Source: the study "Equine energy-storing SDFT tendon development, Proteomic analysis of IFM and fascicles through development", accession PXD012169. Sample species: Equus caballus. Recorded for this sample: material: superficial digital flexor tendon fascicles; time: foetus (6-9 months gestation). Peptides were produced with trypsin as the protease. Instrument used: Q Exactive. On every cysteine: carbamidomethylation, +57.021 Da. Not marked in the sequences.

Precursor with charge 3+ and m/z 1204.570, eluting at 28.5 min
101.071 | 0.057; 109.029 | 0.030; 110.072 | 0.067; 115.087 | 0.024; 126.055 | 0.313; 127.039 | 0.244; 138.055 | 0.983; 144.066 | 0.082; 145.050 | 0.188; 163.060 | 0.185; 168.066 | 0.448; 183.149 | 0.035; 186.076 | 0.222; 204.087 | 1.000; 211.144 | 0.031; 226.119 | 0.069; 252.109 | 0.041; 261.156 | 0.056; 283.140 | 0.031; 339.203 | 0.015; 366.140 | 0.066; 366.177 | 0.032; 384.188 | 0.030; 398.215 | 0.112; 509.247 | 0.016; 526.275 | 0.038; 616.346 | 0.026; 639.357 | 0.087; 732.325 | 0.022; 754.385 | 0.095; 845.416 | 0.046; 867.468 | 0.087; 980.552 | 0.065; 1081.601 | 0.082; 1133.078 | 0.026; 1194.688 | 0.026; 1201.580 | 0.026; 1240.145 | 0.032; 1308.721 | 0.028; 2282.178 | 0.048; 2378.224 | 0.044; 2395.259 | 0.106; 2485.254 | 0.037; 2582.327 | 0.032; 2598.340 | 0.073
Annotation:
* 261.156 = y2
* 398.215 = y3
* 526.275 = y4
* 639.357 = y5
* 754.385 = y6
* 867.468 = y7
* 980.552 = y8
* 1081.601 = y9
* 1194.688 = y10
* 1308.721 = y11
* 2282.178 = y20
* 211.144 = b2
* 339.203 = b3
* 845.416 = b8
* 1201.580 = b11
* 509.247 = y4-NH3
* 1133.078 = y20-NH3++
* 183.149 = a2
* 138.055 = ox HexNAc fragment
* 144.066 = ox HexNAc fragment
* 168.066 = ox HexNAc-2H2O
* 186.076 = ox HexNAc-H2O
* 204.087 = ox HexNAc
* 366.140 = ox HexHexNAc
* 2395.259 = Y0
* 2598.340 = Y1
* 226.119 = PQ internal
* 252.109 = HN internal
* 283.140 = PQG internal
* 384.188 = PQGT internal
* 101.071 = imm(Q)
* 110.072 = imm(H)
Possible identities:
#1 IPQGTFSNLEN(+1216.42)LTLLDLQHNK, 0.90
PTMs: an N-glycan of composition HexNAc2Hex5 on N11; Molecular formula: C152H247N31O69; Monoisotopic mass: 3610.6772 Da; Share of listed intensity explained: 78%; Taxon: Equus caballus